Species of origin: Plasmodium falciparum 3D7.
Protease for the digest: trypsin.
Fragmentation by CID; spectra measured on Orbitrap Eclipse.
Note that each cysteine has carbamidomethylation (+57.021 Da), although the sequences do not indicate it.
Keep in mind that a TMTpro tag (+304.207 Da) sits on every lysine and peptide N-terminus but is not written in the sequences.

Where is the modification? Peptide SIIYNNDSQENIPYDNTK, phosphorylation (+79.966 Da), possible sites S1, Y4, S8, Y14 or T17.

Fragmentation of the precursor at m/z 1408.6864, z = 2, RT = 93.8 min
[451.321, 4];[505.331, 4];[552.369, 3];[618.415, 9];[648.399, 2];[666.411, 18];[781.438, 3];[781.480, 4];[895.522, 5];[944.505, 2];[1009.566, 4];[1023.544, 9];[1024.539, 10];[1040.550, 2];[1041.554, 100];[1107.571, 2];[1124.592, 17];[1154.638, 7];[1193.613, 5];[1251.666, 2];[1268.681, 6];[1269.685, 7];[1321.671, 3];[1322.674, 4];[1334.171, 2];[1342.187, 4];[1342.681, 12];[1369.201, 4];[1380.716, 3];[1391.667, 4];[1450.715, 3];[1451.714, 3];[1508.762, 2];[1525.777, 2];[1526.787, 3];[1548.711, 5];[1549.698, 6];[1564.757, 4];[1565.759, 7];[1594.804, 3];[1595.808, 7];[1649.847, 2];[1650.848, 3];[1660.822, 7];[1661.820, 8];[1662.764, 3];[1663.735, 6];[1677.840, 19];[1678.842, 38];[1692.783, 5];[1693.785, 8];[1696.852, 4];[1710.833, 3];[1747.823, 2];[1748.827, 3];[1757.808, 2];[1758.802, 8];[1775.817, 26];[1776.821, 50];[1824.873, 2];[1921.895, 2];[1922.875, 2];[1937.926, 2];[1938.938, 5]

Looking at b5 at 895.522, b7 at 1124.592 and y11 at 1692.783, the match is with S8, not with Y4. The ions y6 at 1041.554, y7 at 1154.638 and b12 at 1775.817 fit S8 and not Y14. S8 fits b3 at 618.415, b5 at 895.522 and b7 at 1124.592; the alternative, S1, fails to. The modification is assigned to S8: SIIYNNDS(ph)QENIPYDNTK.

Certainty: 0.99
Annotated peaks: 1041.554 is y6; 1776.821 is b12 13C; 1775.817 is b12; 1677.840 is b12-98; 666.411 is y3; 1124.592 is b7; 1024.539 is y6-18 13C; 1023.544 is y6-18; 618.415 is b3; 1693.785 is y11 13C; 1758.802 is b12-17; 1565.759 is b11-98 13C; 1154.638 is y7; 1269.685 is y8 13C; 1268.681 is y8; 1193.613 is b8-98; 895.522 is b5; 1692.783 is y11; 781.480 is b4; 505.331 is b2; 1564.757 is b11-98; 1009.566 is b6; 1322.674 is b9-98 13C; 451.321 is y1; 1451.714 is b10-98 13C; 781.438 is y4; 1321.671 is b9-98; 1526.787 is y10 13C; 1594.804 is y11-98; 552.369 is y2; 1450.715 is b10-98; 1748.827 is a12 13C; 1107.571 is b7-17; 1757.808 is b12-18; 1508.762 is y10-17; 944.505 is y5; 1525.777 is y10; 1251.666 is y8-17; 648.399 is y3-18; 1747.823 is a12